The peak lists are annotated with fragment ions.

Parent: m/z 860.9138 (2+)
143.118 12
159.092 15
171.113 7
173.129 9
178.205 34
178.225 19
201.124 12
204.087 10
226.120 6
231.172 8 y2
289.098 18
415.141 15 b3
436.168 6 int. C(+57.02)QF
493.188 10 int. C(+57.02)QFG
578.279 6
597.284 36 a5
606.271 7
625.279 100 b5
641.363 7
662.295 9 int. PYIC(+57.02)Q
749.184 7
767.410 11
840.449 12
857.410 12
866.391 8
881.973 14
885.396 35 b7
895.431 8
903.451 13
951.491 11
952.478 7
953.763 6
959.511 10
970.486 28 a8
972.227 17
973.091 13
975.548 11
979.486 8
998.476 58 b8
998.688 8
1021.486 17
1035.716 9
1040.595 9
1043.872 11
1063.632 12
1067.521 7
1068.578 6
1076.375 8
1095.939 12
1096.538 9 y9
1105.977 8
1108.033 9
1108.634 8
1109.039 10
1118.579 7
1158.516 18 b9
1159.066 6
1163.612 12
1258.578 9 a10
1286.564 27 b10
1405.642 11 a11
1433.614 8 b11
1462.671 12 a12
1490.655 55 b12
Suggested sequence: C(+39.99)RDPLPYIC(+57.02)QFGIV
Estimated probability: 0.70

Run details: Material from Macaca mulatta was analysed. Sample details: material: depleted plasma; health: cortical injury of primary motor cortex; time: 14 days after injury (before second infusion). The sample was digested using trypsin. Precursors were fragmented using HCD; instrument: Orbitrap Fusion Lumos.